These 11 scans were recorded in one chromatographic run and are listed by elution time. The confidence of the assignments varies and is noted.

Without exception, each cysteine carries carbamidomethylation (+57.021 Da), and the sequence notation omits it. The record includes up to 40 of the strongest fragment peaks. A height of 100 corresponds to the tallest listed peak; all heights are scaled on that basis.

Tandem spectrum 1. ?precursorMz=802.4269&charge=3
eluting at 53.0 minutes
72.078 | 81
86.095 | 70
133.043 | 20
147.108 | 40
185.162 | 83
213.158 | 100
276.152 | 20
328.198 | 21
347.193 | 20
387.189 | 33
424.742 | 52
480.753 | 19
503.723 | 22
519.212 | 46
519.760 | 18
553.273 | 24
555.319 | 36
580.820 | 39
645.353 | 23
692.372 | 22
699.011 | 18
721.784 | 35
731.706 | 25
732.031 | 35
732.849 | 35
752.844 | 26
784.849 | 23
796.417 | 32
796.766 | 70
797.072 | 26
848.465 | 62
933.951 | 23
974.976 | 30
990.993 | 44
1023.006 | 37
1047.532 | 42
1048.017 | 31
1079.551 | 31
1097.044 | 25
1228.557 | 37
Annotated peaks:
y5: 555.319
y6: 692.372
y8: 848.465
y8++: 424.742
y11++: 580.820
y17++: 933.951
y20++: 1097.044
b2: 213.158
b19++: 1023.006
b20++: 1079.551
b11-NH3: 1228.557
a2: 185.162
p-H2O+++: 796.417
imm(V): 72.078
imm(L/I): 86.095
Proposed peptide: VLVNIEQQSPDIAQGVHGHLTK with a sodium ion in place of a proton (+21.982 Da) (unlocalised), 40%

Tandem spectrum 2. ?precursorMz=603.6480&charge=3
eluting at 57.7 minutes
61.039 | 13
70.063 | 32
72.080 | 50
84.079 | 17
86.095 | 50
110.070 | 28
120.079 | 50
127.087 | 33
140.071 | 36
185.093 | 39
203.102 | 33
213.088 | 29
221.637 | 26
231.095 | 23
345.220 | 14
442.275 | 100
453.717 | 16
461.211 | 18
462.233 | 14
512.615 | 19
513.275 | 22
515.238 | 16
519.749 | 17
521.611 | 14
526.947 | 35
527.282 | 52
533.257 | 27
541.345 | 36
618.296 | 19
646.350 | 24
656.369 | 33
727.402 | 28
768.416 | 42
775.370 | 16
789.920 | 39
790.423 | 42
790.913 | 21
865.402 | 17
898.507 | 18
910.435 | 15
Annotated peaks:
y3: 345.220
y4: 442.275
y4++: 221.637
y5: 541.345
y6: 656.369
y7: 727.402
y8: 898.507
y14++: 789.920
y14+++: 526.947
b2: 231.095
b2-H2O: 213.088
b9-NH3++: 533.257
a2: 203.102
imm(P): 70.063
imm(V): 72.080
imm(L/I): 86.095
imm(H): 110.070
imm(F): 120.079
y14+++ M+1: 527.282
y14++ M+1: 790.423
Proposed peptide: ETPEAHVFK[Carbamyl]ADVPGLR, 40%

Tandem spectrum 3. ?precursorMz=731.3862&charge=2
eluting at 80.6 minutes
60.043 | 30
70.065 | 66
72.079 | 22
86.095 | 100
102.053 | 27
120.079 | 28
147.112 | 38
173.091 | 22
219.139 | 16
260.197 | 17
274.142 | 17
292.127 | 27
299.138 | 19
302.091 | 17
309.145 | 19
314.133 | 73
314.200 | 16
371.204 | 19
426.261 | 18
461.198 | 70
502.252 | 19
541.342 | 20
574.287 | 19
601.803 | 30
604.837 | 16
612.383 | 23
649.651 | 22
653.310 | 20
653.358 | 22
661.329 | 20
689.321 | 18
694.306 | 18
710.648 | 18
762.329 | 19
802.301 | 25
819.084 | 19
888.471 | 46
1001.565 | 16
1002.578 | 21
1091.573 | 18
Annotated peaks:
y1: 147.112
y2: 260.197
y8: 888.471
y9: 1001.565
b3: 314.133
b4: 461.198
b5: 574.287
imm(V): 72.079
imm(L/I): 86.095
imm(F): 120.079
Proposed peptide: [Formyl]-GDLFLADVNTQLK, 40%

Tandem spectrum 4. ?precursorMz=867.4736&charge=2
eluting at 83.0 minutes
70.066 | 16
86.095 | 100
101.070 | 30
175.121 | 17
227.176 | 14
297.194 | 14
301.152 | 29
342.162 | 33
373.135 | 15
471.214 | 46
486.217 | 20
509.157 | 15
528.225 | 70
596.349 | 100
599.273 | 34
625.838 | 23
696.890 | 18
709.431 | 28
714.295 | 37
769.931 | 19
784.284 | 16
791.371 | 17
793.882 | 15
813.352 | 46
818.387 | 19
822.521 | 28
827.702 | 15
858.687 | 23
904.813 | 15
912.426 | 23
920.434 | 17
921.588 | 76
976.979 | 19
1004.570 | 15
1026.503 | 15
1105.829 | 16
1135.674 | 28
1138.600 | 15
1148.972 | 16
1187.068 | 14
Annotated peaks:
y1: 175.121
y6: 596.349
y7: 709.431
y8: 822.521
y9: 921.588
y11: 1135.674
y14++: 696.890
b3: 342.162
b4: 471.214
b5: 528.225
b6: 599.273
b7: 714.295
b8: 813.352
b9: 912.426
b11: 1138.600
int II: 227.176
int EGAD: 373.135
imm(P): 70.066
imm(L/I): 86.095
Proposed peptide: [Formyl]-EALEGADVVIIPAGVPR, 90%

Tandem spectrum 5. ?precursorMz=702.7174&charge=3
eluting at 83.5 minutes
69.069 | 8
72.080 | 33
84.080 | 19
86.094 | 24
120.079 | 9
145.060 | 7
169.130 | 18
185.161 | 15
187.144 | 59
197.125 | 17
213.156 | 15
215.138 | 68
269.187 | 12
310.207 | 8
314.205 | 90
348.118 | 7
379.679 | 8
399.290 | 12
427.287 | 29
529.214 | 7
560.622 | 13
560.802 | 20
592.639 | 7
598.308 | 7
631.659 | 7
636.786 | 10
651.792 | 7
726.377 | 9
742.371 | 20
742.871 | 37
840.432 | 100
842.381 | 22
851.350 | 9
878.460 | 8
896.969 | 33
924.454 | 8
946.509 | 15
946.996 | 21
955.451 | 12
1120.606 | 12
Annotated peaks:
y9: 842.381
y10: 955.451
y15++: 742.371
y17++: 840.432
y18++: 896.969
y19++: 946.509
b2: 215.138
b3: 314.205
b4: 427.287
b2-H2O: 197.125
a2: 187.144
int GS: 145.060
imm(V): 72.080
imm(K-NH3): 84.080
imm(L/I): 86.094
imm(F): 120.079
Proposed peptide: TLVLPVPAFNVIN[Deamidated]GGSHAGNK, 75% or TLVLPVPAFNVINGGSHAGN[Deamidated]K, 10%
Positional isomers that this scan does not fully resolve.

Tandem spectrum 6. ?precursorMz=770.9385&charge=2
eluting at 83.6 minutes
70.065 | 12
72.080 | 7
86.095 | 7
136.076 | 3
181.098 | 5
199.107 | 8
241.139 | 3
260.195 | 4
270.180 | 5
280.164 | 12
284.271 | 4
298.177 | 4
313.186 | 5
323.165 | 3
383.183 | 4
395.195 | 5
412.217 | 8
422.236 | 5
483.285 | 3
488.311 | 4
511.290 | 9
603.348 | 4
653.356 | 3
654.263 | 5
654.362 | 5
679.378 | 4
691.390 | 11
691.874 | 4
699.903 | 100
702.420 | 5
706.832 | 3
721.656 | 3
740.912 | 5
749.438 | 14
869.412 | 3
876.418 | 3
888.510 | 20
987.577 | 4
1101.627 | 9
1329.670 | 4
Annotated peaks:
y4: 488.311
y5: 603.348
y6: 702.420
y8: 888.510
y9: 987.577
y10: 1101.627
y13++: 699.903
b6: 653.356
y13-NH3++: 691.390
b4-H2O: 422.236
a3: 313.186
int PT-H2O: 181.098
int PT: 199.107
int PTV-H2O: 280.164
int PTV: 298.177
int PTVN: 412.217
int PTVNV: 511.290
imm(P): 70.065
imm(V): 72.080
imm(L/I): 86.095
Proposed peptide: [Carbamyl]-VPTVNVSVVDLTVR, 90%

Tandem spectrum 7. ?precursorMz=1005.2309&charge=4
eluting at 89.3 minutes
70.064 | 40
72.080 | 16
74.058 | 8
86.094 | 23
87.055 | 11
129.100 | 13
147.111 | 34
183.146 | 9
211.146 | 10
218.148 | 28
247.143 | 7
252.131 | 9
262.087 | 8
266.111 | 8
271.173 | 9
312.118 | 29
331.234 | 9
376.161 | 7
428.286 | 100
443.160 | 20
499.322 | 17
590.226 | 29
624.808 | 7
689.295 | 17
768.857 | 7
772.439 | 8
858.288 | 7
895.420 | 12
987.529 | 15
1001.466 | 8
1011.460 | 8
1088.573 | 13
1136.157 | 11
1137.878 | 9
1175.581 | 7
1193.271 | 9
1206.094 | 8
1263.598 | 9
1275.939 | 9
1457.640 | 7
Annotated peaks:
y1: 147.111
y2: 218.148
y3: 331.234
y4: 428.286
y5: 499.322
y7: 772.439
y9: 987.529
y10: 1088.573
y11++: 624.808
b3: 312.118
b4: 443.160
b5: 590.226
b6: 689.295
b21++: 1206.094
b30+++: 1136.157
y1-H2O: 129.100
int FV: 247.143
int CT: 262.087
imm(P): 70.064
imm(V): 72.080
imm(L/I): 86.094
imm(N): 87.055
Proposed peptide: [Formyl]-DAPMFVVGVNEHEYKPELDIVSNASCTTNCLAPLAK, 40%

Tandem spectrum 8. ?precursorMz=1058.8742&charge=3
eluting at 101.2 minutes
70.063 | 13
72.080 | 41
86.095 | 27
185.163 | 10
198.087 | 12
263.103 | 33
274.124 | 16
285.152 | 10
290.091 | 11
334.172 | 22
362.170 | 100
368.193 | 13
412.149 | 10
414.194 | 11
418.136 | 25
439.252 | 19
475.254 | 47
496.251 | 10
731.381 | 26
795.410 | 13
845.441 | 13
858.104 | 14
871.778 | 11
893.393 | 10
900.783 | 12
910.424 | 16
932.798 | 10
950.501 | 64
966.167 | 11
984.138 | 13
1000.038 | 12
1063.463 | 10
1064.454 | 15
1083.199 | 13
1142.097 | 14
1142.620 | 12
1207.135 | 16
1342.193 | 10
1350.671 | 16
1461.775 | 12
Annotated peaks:
y7: 795.410
y8: 910.424
y13: 1461.775
y13++: 731.381
y15++: 845.441
y17++: 950.501
y18++: 1000.038
y21++: 1142.097
y24++: 1350.671
b2: 263.103
b3: 362.170
b4: 475.254
b9: 1063.463
y8-NH3: 893.393
y9-H2O++: 496.251
y24-NH3++: 1342.193
a3: 334.172
int IC: 274.124
int NGL: 285.152
int ENGL: 414.194
int CQE: 418.136
int PIVE: 439.252
imm(P): 70.063
imm(V): 72.080
imm(L/I): 86.095
Proposed peptide: [Formyl]-YAVICQENGLVPIVEPEILVDGPHDIEK, 40%

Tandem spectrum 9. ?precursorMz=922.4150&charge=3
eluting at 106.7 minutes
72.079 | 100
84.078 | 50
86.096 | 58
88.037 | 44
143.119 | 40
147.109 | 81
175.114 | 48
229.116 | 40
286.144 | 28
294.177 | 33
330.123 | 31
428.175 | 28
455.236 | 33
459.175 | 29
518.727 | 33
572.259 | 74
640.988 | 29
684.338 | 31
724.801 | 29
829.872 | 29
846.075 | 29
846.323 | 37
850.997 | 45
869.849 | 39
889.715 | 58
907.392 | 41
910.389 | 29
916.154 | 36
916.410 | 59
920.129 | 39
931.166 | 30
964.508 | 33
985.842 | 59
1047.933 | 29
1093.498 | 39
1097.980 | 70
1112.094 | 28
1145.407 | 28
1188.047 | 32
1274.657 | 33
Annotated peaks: no ion series assigned
Proposed peptide: unidentified

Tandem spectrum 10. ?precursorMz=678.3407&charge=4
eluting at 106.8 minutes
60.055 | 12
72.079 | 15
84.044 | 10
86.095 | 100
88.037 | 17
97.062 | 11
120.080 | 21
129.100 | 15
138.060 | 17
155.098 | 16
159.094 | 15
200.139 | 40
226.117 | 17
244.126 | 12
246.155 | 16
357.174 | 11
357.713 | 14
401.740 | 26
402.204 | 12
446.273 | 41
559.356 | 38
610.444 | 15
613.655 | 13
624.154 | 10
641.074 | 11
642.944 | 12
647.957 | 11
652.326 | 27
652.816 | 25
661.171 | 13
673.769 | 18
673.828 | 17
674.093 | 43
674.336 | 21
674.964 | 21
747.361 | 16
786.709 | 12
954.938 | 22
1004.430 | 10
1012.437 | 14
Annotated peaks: no ion series assigned
Proposed peptide: none found

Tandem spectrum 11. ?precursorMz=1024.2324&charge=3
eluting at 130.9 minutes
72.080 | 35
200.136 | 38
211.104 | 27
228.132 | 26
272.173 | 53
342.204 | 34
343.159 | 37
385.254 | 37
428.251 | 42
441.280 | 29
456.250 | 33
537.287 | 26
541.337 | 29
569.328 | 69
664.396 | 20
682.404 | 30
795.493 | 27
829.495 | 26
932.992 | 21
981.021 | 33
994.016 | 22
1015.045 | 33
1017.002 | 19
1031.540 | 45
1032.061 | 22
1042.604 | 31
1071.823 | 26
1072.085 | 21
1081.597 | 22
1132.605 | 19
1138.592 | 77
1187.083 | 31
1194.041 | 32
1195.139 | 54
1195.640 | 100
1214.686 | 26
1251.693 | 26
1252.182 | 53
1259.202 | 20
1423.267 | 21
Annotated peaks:
y2: 272.173
y3: 385.254
y7: 829.495
y10: 1042.604
y12: 1214.686
y22++: 1138.592
y23++: 1195.139
y24++: 1251.693
b2: 228.132
b3: 343.159
b4: 456.250
b5: 569.328
b6: 682.404
b7: 795.493
b10: 1132.605
b2-NH3: 211.104
b6-H2O: 664.396
a2: 200.136
a4: 428.251
imm(V): 72.080
y23++ M+1: 1195.640
Proposed peptide: VQDLLLLDVTPLSQGLETAGGVMTVLIPR plus a sodium ion in place of a proton (+21.982 Da), site not determined, 40%

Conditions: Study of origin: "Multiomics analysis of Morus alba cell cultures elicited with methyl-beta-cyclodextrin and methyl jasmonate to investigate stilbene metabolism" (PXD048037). Species sampled: Morus alba. Conditions of this sample: material: suspension culture cells; extract: total protein, phenol extraction, tryptic digest. The peptides result from digestion with trypsin. Peptides were fragmented with CID and the spectra were recorded on 6550 iFunnel Q-TOF LC/MS.